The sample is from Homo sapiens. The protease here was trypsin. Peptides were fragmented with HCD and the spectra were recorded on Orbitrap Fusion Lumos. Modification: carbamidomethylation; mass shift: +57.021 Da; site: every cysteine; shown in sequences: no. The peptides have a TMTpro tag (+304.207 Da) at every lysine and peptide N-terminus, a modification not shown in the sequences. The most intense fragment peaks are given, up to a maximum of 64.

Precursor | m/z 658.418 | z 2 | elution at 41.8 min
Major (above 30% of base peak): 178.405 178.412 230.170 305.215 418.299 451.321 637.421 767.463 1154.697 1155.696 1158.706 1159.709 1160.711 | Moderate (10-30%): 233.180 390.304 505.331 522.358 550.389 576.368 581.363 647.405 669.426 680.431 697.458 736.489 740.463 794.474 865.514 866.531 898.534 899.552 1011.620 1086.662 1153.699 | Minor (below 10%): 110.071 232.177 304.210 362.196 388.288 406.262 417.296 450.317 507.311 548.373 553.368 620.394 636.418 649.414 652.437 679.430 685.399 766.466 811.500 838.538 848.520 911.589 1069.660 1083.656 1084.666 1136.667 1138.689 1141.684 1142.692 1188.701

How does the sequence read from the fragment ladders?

The precursor sits at m/z 658.418 with charge 2+, so the neutral mass is 1314.821 Da.

y ladder, starting at 19.018 for water plus a proton, read from the C-terminus:
y1 451.321: +432.303 = K(+304.21)
y2 522.358: +71.037 = A
y3 669.426: +147.068 = F
y4 740.463: +71.037 = A
y5 811.500: +71.037 = A
y6 898.534: +87.034 = S
From the end of the y ladder to the whole peptide (MH+): 417.29 = L/I with the terminal +304.21

Start at 1.007 (a proton) and follow the b series from the N-terminus:
b1 418.299: +417.292 = L/I with the terminal +304.21
b2 505.331: +87.032 = S
b3 576.368: +71.037 = A
b4 647.405: +71.037 = A
b5 794.474: +147.069 = F
b6 865.514: +71.040 = A
End of the b ladder to MH+ - H2O: 432.30 = K(+304.21)

We match the spectrum to LSAAFAK, calculated mass 1314.816 Da. The masses do not tell L from I, so that choice is not read from the ladders.

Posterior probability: 99%
Fragment matches:
y1 451.321
y2 522.358
y3 669.426
y4 740.463
y5 811.500
y6 898.534
b1 418.299
b2 505.331
b3 576.368
b4 647.405
b5 794.474
b6 865.514
a1 390.304
a3 548.373
precursor-H2O++ 649.414
intact tag 305.215